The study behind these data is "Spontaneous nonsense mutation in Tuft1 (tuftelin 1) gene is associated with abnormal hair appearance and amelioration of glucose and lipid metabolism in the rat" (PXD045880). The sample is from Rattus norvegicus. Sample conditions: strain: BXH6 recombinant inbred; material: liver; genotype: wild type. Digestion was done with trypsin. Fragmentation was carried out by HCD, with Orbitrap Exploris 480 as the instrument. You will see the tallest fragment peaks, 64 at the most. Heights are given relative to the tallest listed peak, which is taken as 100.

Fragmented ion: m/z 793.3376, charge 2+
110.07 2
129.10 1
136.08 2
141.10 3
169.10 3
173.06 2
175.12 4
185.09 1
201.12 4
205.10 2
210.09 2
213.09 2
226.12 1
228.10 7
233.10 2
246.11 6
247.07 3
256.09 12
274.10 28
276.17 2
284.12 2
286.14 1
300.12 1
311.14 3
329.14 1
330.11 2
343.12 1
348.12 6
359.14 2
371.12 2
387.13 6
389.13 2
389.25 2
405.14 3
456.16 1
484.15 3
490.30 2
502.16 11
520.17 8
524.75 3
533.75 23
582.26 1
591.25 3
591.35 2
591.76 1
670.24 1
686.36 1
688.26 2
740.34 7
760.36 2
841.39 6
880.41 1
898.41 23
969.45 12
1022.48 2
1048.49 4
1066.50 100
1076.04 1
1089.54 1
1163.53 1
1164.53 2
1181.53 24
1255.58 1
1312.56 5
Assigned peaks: 175.12 (y1+ +R), 276.17 (y2+ +T), 389.25 (y3+ +L), 490.30 (y4+ +T), 740.34 (y6+ +C[Methylthio]T), 841.39 (y7+ +T), 898.41 (y8+ +G), 969.45 (y9+ +A), 1066.50 (y10+ +P), 533.75 (y10++), 1181.53 (y11+ +D), 1312.56 (y12+ +M), 173.06 (b2+ +DG), 274.10 (b3+ +T), 405.14 (b4+ +M), 520.17 (b5+ +D), 688.26 (b7+ +PA), 880.41 (y8-H2O+), 1048.49 (y10-H2O+), 524.75 (y10-H2O++), 1163.53 (y11-H2O+), 582.26 (y11-H2O++), 256.09 (b3-H2O+), 387.13 (b4-H2O+), 502.16 (b5-H2O+), 246.11 (a3+), 141.10 (internal-PA-CO), 169.10 (internal-PA), 185.09 (internal-DP-CO), 205.10 (internal-TM-CO), 213.09 (internal-DP), 226.12 (internal-PAG), 233.10 (internal-TM), 247.07 (internal-MD), 284.12 (internal-DPA), 330.11 (internal-TMD-H2O), 348.12 (internal-TMD), 1164.53 (y11-H2O+ M+1)
Shortlist:
* DGTMDPAGTC[Methylthio]TTLTR: 0.99
Precursor mass error: +1.5 ppm | Protein match: Sarcosine dehydrogenase, mitochondrial (Sardh, Q64380) | Location: 209-223 | Organism: Rattus norvegicus | Neutral mass: 1584.661 Da